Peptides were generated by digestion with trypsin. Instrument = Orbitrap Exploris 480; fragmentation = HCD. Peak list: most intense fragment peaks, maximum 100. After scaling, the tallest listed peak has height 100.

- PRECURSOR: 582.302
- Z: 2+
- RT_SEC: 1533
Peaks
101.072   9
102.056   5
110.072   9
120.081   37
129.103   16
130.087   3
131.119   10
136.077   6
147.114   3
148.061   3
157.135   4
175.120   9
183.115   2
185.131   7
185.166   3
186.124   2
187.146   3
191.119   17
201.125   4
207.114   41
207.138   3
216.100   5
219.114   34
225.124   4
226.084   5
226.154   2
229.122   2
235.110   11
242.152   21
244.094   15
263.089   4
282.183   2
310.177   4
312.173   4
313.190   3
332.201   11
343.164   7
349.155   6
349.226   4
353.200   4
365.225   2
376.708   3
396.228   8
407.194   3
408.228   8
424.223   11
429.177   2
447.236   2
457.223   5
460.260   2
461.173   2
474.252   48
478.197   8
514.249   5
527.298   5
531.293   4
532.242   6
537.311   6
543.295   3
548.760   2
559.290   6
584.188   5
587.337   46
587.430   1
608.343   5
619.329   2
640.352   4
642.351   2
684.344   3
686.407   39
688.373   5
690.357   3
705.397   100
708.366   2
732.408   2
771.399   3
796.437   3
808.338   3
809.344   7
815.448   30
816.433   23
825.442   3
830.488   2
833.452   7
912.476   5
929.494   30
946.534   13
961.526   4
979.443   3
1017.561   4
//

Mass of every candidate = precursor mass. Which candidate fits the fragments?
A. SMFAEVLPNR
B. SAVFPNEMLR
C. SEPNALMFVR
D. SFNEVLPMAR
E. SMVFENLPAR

SFNEVLPMAR, choice D. Number of matched b and y ions: 1 for A, 1 for B, 2 for C, 11 for D and 1 for E.

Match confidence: 0.99
Annotated peaks: {"175.120": "y1", "474.252": "y4", "587.337": "y5", "686.407": "y6", "815.448": "y7", "408.228": "y7 2+", "929.494": "y8", "235.110": "b2", "349.155": "b3", "478.197": "b4", "690.357": "b6", "457.223": "y4-NH3", "912.476": "y8-NH3", "461.173": "b4-NH3", "207.114": "a2", "343.164": "int(NEV)", "102.056": "imm(E)", "120.081": "imm(F)"}
Probable second peptide in the scan: FALQPALNYK, 2+, precursor 582.83. Ions: y1 147.114, b2 219.114, y2 310.177, b3 332.201, y3 424.223, b4 460.260, y5 608.343, y6 705.397, y7 833.452